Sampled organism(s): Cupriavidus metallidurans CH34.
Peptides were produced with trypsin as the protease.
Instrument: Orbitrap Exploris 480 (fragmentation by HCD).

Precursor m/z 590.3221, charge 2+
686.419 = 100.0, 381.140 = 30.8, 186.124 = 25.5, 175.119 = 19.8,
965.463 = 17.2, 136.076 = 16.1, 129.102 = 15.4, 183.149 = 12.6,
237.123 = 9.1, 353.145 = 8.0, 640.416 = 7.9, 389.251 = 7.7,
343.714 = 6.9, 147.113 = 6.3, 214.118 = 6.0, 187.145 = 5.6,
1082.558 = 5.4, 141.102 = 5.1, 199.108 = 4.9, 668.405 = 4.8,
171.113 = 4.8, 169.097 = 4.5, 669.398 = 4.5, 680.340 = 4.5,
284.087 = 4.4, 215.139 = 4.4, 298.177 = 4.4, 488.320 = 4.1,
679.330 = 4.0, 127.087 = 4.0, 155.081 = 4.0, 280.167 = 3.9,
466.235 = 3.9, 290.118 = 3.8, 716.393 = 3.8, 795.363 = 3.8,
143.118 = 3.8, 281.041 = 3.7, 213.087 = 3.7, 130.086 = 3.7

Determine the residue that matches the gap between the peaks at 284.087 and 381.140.
That is a gap of 97.053, so it matches proline (P) (residue mass 97.053).

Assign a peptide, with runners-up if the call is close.
[Gln->pyro-Glu]-QGDPLPTVITR - 0.99

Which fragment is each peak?
171.113 → int. PT-28
175.119 → y(1)
187.145 → int. IT-28
199.108 → int. PT
213.087 → int. DP
215.139 → int. IT
280.167 → int. PTV-18
284.087 → b(3)
298.177 → int. PTV
343.714 → y(6)(2+)
353.145 → a(4)
381.140 → b(4)
389.251 → y(3)
488.320 → y(4)
668.405 → y(6)-18
669.398 → y(6)-17
686.419 → y(6)

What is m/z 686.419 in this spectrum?
What appears at m/z 686.419 is y(6), namely the last 6 residues (PTVITR), charge 1+.

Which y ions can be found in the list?
y1, y3, y4 and y6.

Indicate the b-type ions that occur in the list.
b3 and b4.

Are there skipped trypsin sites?
No.